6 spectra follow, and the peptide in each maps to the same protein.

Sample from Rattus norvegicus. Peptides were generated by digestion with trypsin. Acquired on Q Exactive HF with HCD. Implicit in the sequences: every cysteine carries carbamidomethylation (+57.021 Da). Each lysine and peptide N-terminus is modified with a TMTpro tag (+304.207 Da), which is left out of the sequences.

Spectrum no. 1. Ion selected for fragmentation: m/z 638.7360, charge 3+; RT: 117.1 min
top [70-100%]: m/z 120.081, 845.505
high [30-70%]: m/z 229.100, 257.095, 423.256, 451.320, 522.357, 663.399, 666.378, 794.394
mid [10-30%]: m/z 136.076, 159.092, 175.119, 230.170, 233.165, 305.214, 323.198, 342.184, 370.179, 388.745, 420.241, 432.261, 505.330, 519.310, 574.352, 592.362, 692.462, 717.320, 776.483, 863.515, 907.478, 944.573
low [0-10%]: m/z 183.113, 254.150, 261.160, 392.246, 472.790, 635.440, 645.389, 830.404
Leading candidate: SISALSVFLGLAK (99%)
What each peak is: 120.081 -> Imm-F, 233.165 -> int. FL-CO, 261.160 -> int. FL, 305.214 -> intact tag, 392.246 -> b1, 451.320 -> y1, 505.330 -> b2, 522.357 -> y2, 574.352 -> b3-H2O, 592.362 -> b3, 635.440 -> y3, 645.389 -> b4-H2O, 663.399 -> b4, 692.462 -> y4, 776.483 -> b5, 845.505 -> b6-H2O, 863.515 -> b6, 944.573 -> b7-H2O

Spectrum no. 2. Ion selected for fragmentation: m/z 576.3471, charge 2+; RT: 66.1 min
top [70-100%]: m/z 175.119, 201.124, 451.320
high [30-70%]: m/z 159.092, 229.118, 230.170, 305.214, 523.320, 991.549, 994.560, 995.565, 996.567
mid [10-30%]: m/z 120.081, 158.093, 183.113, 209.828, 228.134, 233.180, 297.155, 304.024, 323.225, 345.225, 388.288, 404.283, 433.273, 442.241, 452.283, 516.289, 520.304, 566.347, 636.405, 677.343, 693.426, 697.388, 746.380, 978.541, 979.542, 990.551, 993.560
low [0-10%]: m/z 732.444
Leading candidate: FALGNGLR (99%)
What each peak is: 120.081 -> Imm-F, 158.093 -> y1-NH3, 175.119 -> y1, 305.214 -> intact tag, 345.225 -> y3, 442.241 -> y4-NH3, 452.283 -> b1, 516.289 -> y5, 523.320 -> b2, 636.405 -> b3, 693.426 -> b4

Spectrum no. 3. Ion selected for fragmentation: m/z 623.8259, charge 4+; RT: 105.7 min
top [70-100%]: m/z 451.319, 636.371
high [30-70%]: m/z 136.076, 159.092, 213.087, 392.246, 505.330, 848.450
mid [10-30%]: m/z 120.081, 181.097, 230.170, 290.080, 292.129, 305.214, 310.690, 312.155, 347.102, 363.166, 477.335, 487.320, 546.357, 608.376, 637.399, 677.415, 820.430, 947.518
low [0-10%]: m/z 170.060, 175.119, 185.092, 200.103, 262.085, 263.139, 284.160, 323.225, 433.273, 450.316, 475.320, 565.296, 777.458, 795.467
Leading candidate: SLMPDVYQAVCEGTWK (99%)
What each peak is: 136.076 -> Imm-Y, 159.092 -> Imm-W, 185.092 -> int. PD-CO, 200.103 -> int. QA, 213.087 -> int. PD, 262.085 -> int. CE-CO, 263.139 -> int. VY, 290.080 -> int. CE, 292.129 -> int. YQ, 305.214 -> intact tag, 310.690 -> y2-NH3 2+, 312.155 -> int. PDV, 347.102 -> int. CEG, 363.166 -> int. YQA, 392.246 -> b1, 451.319 -> y1, 477.335 -> a2, 487.320 -> b2-H2O, 505.330 -> b2, 608.376 -> a3, 636.371 -> b3, 637.399 -> y2, 777.458 -> y4-H2O, 795.467 -> y4, 848.450 -> b5, 947.518 -> b6

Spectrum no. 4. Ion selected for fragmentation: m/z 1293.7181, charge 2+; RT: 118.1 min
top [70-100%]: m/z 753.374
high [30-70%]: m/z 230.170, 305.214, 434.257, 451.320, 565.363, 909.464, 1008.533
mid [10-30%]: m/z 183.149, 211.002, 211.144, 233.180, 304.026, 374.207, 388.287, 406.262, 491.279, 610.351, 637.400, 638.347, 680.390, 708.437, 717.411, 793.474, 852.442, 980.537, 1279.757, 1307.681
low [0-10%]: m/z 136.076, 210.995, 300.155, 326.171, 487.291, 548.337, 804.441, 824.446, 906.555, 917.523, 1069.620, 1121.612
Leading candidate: EGFDVGVIADPLYILDNK (99%)
What each peak is: 136.076 -> Imm-Y, 183.149 -> int. PL-CO, 211.144 -> int. PL, 300.155 -> int. IAD, 305.214 -> intact tag, 326.171 -> int. DPL, 374.207 -> int. PLY, 406.262 -> a1, 434.257 -> b1, 451.320 -> y1, 487.291 -> int. PLYI, 491.279 -> b2, 548.337 -> y2-NH3, 565.363 -> y2, 610.351 -> a3, 638.347 -> b3, 680.390 -> y3, 753.374 -> b4, 793.474 -> y4, 824.446 -> a5, 852.442 -> b5, 906.555 -> y5, 909.464 -> b6, 980.537 -> a7, 1008.533 -> b7, 1069.620 -> y6, 1121.612 -> b8, 1279.757 -> y8, 1307.681 -> b10

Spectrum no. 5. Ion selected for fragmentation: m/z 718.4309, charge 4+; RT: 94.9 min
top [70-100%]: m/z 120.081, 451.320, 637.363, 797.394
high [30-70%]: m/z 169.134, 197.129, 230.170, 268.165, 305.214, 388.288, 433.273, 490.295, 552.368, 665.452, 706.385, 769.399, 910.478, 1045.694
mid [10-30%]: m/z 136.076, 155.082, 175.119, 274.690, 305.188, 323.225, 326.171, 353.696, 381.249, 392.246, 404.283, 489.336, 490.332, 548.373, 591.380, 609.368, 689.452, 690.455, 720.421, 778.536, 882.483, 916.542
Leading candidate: QGFCIPVETGKPGLLLTK (99%)
What each peak is: 120.081 -> Imm-F, 155.082 -> int. PG, 169.134 -> int. PV-CO, 197.129 -> int. PV, 268.165 -> int. PGL, 305.214 -> intact tag, 326.171 -> int. PVE, 381.249 -> int. PGLL, 433.273 -> b1, 451.320 -> y1, 490.295 -> b2, 490.332 -> int. GK, 552.368 -> y2, 591.380 -> int. TGK, 609.368 -> a3, 637.363 -> b3, 665.452 -> y3, 720.421 -> int. ETGK, 769.399 -> a4, 778.536 -> y4, 797.394 -> b4, 882.483 -> a5, 910.478 -> b5, 916.542 -> int. PVETGK, 1045.694 -> y7

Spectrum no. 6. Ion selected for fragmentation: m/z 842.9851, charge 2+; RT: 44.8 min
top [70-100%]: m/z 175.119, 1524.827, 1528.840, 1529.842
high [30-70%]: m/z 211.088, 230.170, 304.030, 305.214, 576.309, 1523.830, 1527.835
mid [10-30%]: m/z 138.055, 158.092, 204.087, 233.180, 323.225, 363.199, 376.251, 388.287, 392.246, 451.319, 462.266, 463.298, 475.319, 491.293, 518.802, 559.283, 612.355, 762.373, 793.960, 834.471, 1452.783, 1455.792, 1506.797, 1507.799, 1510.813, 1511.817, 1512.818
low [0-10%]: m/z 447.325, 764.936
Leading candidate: WKGENVSTR (99%)
What each peak is: 158.092 -> y1-NH3, 175.119 -> y1, 305.214 -> intact tag, 363.199 -> y3, 462.266 -> y4, 463.298 -> a1, 491.293 -> b1, 559.283 -> y5-NH3, 576.309 -> y5, 612.355 -> b5 2+, 762.373 -> y7, 834.471 -> precursor-NH3 2+

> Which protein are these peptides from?
Long-chain fatty acid transport protein 5 (Slc27a5, Q9ES38).

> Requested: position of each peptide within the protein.
SISALSVFLGLAK (184-196), FALGNGLR (405-412), QGFCIPVETGKPGLLLTK (481-498), WKGENVSTR (557-565), EGFDVGVIADPLYILDNK (651-668), SLMPDVYQAVCEGTWK (674-689).

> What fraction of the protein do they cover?
12% (82 of 690 residues).